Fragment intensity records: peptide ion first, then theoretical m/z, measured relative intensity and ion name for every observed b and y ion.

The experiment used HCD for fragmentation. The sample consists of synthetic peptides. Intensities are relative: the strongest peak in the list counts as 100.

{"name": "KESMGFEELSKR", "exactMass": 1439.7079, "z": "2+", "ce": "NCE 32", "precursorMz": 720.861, "mz": [175.119, 258.145, 303.214, 345.177, 390.246, 405.179, 476.217, 483.256, 503.330, 533.239, 548.776, 592.292, 632.373, 656.814, 680.307, 761.415, 809.350, 908.484, 938.392, 965.505, 1051.476, 1096.546, 1138.509, 1183.578, 1266.604, 1312.620], "height": [34.8, 19.1, 4.5, 8.4, 11.4, 1.2, 5.0, 5.6, 17.9, 3.2, 5.6, 18.9, 18.8, 12.1, 3.1, 23.7, 3.7, 18.8, 4.6, 70.8, 2.8, 26.6, 1.4, 100.0, 4.8, 51.8], "annotation": ["y1", "b2", "y2", "b3", "y3", "b7^2", "b4", "y8^2", "y4", "b5", "y9^2", "y10^2", "y5", "y11^2", "b6", "y6", "b7", "y7", "b8", "y8", "b9", "y9", "b10", "y10", "b11", "y11"]}

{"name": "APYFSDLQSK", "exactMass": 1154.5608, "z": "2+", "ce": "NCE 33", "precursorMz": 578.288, "mz": [147.113, 169.097, 234.145, 332.160, 362.203, 475.287, 479.229, 494.243, 542.769, 590.314, 677.346, 681.288, 824.415, 987.478, 1084.531], "height": [21.9, 79.5, 23.7, 25.2, 18.9, 24.4, 5.5, 4.0, 100.0, 13.3, 70.6, 2.1, 99.4, 70.2, 5.4], "annotation": ["y1", "b2", "y2", "b3", "y3", "y4", "b4", "y8^2", "y9^2", "y5", "y6", "b6", "y7", "y8", "y9"]}

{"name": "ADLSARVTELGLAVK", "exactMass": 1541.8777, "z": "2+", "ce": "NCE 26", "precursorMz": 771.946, "mz": [147.113, 246.181, 317.218, 487.324, 557.299, 600.408, 613.841, 649.359, 678.914, 943.484, 1056.568, 1113.590, 1226.674, 1396.779], "height": [27.1, 22.1, 6.9, 4.6, 20.7, 13.4, 23.6, 19.4, 100.0, 14.1, 4.8, 17.5, 16.3, 20.1], "annotation": ["y1", "y2", "y3", "y5", "b11^2", "y6", "b12^2", "b13^2", "y13^2", "b9", "b10", "b11", "b12", "b14"]}

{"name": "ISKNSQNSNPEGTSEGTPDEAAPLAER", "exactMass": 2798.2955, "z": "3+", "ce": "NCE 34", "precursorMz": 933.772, "mz": [175.119, 201.123, 293.171, 304.162, 328.690, 329.218, 375.199, 386.701, 430.217, 443.261, 487.239, 488.283, 530.293, 534.770, 535.765, 585.336, 600.286, 628.797, 656.373, 727.410, 772.395, 815.869, 856.452, 859.427, 913.924, 971.479, 973.470, 1068.532, 1070.522, 1169.580, 1199.565, 1226.601, 1256.587, 1355.644, 1357.634, 1442.676, 1444.666, 1543.724, 1600.745, 1731.778], "height": [23.8, 4.0, 5.8, 7.2, 0.5, 3.3, 11.9, 0.3, 0.6, 8.7, 2.5, 4.9, 3.8, 26.4, 3.5, 78.9, 1.4, 0.8, 32.5, 31.3, 4.6, 0.6, 33.6, 3.5, 2.8, 17.1, 20.5, 100.0, 10.7, 6.0, 4.1, 21.6, 1.7, 5.7, 2.1, 5.9, 1.5, 1.3, 2.9, 1.0], "annotation": ["y1", "b2", "y5^2", "y2", "y6^2", "b3", "y3", "b7^2", "b8^2", "b4", "b9^2", "y4", "b5", "y10^2", "b10^2", "y5", "b11^2", "b12^2", "y6", "y7", "b7", "b16^2", "y8", "b8", "y18^2", "y9", "b9", "y10", "b10", "y11", "b11", "y12", "b12", "y13", "b13", "y14", "b14", "y15", "y16", "b17"]}

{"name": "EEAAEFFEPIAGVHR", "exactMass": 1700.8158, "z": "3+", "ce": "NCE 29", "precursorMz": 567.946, "mz": [156.593, 175.119, 234.638, 259.092, 270.156, 312.178, 326.698, 330.130, 375.224, 401.167, 411.246, 439.746, 468.268, 513.280, 530.209, 539.305, 586.814, 651.336, 652.389, 677.278, 686.854, 722.373, 749.442, 824.346, 878.484, 953.389, 1025.553, 1172.621], "height": [0.3, 6.9, 1.2, 10.2, 4.0, 6.5, 1.8, 5.5, 60.9, 3.1, 3.0, 4.6, 24.1, 7.4, 5.4, 48.9, 14.7, 8.3, 12.2, 8.9, 4.8, 4.4, 100.0, 3.8, 16.8, 4.0, 9.3, 1.9], "annotation": ["y2^2", "y1", "y4^2", "b2", "y5^2", "y2", "y6^2", "b3", "y7^2", "b4", "y3", "y8^2", "y4", "y9^2", "b5", "y5", "y10^2", "y11^2", "y6", "b6", "y12^2", "y13^2", "y7", "b7", "y8", "b8", "y9", "y10"]}

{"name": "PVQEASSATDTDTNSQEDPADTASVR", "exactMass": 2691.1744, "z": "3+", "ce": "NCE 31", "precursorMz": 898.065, "mz": [175.119, 197.128, 274.187, 325.187, 361.219, 408.714, 432.257, 454.230, 525.267, 533.304, 612.299, 648.331, 699.331, 719.368, 770.368, 816.421, 871.416, 931.448, 986.443, 1060.491, 1087.490, 1188.549, 1202.517, 1275.581, 1303.565, 1389.624], "height": [10.6, 6.3, 4.3, 17.0, 12.7, 17.5, 9.2, 12.1, 18.8, 23.7, 12.5, 9.5, 3.8, 9.3, 7.0, 100.0, 6.0, 49.3, 10.2, 32.9, 5.2, 12.7, 7.3, 12.5, 5.2, 7.0], "annotation": ["y1", "b2", "y2", "b3", "y3", "y8^2", "y4", "b4", "b5", "y5", "b6", "y6", "b7", "y7", "b8", "y8", "b9", "y9", "b10", "y10", "b11", "y11", "b12", "y12", "b13", "y13"]}

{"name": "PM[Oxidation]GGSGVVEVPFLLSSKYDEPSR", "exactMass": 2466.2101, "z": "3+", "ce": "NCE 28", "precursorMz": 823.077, "mz": [175.119, 245.095, 359.138, 359.204, 446.170, 488.246, 491.235, 534.751, 591.293, 602.260, 603.273, 701.329, 766.337, 769.896, 819.430, 830.371, 883.952, 894.432, 929.440, 933.486, 981.464, 990.493, 1011.531, 1055.014, 1068.496, 1112.068, 1173.561, 1181.580, 1538.785], "height": [19.3, 57.4, 13.0, 43.0, 9.6, 43.6, 14.3, 17.0, 18.9, 31.5, 19.7, 25.0, 47.6, 100.0, 31.6, 37.2, 12.7, 16.2, 65.3, 40.3, 28.6, 32.3, 23.9, 15.5, 57.9, 49.4, 15.5, 27.6, 34.5], "annotation": ["y1", "b2", "b4", "y3", "b5", "y4", "y8^2", "y9^2", "y10^2", "b7", "y5", "b8", "y6", "y13^2", "y14^2", "b9", "y15^2", "y7", "b10", "y16^2", "y8", "b19^2", "y18^2", "b20^2", "y9", "y21^2", "b12", "y10", "y13"]}

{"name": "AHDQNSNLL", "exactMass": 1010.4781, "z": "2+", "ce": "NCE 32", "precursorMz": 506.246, "mz": [132.102, 209.103, 245.186, 283.620, 324.130, 327.136, 384.157, 440.699, 452.189, 566.232, 653.264, 767.307, 880.391], "height": [29.2, 20.7, 18.0, 6.0, 12.3, 10.1, 2.6, 10.5, 18.5, 40.1, 23.0, 100.0, 20.0], "annotation": ["y1", "b2", "y2", "b5^2", "b3", "b6^2", "b7^2", "b8^2", "b4", "b5", "b6", "b7", "b8"]}

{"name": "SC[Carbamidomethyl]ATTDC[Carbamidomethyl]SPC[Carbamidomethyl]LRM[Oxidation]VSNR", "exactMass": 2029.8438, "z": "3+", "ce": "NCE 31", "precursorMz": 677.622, "mz": [175.119, 248.070, 319.107, 420.155, 574.787, 618.303, 698.318, 755.832, 806.355, 856.879, 892.398], "height": [6.0, 58.9, 21.0, 5.8, 14.8, 11.6, 37.2, 33.3, 56.5, 78.1, 100.0], "annotation": ["y1", "b2", "b3", "b4", "y9^2", "y10^2", "y11^2", "y12^2", "y13^2", "y14^2", "y15^2"]}

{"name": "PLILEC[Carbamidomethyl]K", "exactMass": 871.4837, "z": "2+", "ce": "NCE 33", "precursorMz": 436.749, "mz": [147.113, 211.144, 307.143, 324.228, 331.681, 388.223, 436.186, 437.312, 549.270, 566.355, 662.354, 726.385, 775.438], "height": [10.7, 100.0, 95.6, 20.1, 0.6, 0.4, 31.6, 3.2, 57.1, 3.1, 84.9, 0.3, 43.0], "annotation": ["y1", "b2", "y2", "b3", "y5^2", "y6^2", "y3", "b4", "y4", "b5", "y5", "b6", "y6"]}

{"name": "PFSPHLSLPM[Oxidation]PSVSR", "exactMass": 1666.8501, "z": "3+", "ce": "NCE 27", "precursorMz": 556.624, "mz": [175.119, 245.128, 262.151, 273.156, 283.640, 332.160, 340.182, 383.698, 395.200, 440.240, 448.251, 451.742, 488.766, 545.304, 562.284, 566.272, 620.329, 668.856, 679.356, 692.340, 712.372, 766.388, 785.906, 789.392, 879.472, 902.476, 989.508], "height": [5.2, 10.9, 2.3, 14.4, 12.4, 5.1, 15.4, 33.2, 89.4, 16.5, 5.2, 10.0, 15.6, 100.0, 21.8, 10.2, 10.9, 5.8, 7.4, 8.3, 16.9, 7.0, 16.7, 44.6, 25.9, 3.8, 7.3], "annotation": ["y1", "b2", "y2", "y5^2", "b5^2", "b3", "b6^2", "b7^2", "y7^2", "b8^2", "y4", "y8^2", "b9^2", "y5", "b10^2", "b5", "y11^2", "y12^2", "b6", "y6", "y13^2", "b7", "y14^2", "y7", "b8", "y8", "y9"]}

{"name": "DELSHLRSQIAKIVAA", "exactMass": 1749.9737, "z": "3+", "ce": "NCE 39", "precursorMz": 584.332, "mz": [161.092, 245.077, 260.160, 358.161, 426.222, 445.193, 469.738, 501.340, 528.830, 533.767, 572.377, 582.252, 585.372, 590.309, 625.828, 653.901, 689.875, 695.336, 697.417, 746.418, 795.952, 851.437, 938.469, 1066.528, 1179.612, 1250.649, 1378.744], "height": [46.7, 100.0, 4.4, 10.7, 2.6, 5.1, 1.2, 1.9, 2.5, 45.9, 2.4, 4.0, 4.3, 30.7, 30.1, 2.5, 25.1, 2.9, 5.5, 12.0, 1.9, 3.5, 2.0, 8.8, 5.9, 13.2, 2.1], "annotation": ["y2", "b2", "y3", "b3", "b7^2", "b4", "b8^2", "y5", "y10^2", "b9^2", "y6", "b5", "y11^2", "b10^2", "b11^2", "y12^2", "b12^2", "b6", "y13^2", "b13^2", "b14^2", "b7", "b8", "b9", "b10", "b11", "b12"]}

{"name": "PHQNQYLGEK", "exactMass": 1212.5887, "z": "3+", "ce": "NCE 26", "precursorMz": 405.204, "mz": [147.113, 223.634, 235.119, 239.114, 276.155, 303.143, 333.177, 363.178, 384.675, 446.261, 477.220, 605.279, 609.324, 768.342], "height": [39.0, 12.6, 28.2, 19.8, 5.2, 22.4, 84.3, 7.0, 5.1, 100.0, 15.7, 31.3, 47.7, 10.8], "annotation": ["y1", "y4^2", "b2", "b4^2", "y2", "b5^2", "y3", "b3", "b6^2", "y4", "b4", "b5", "y5", "b6"]}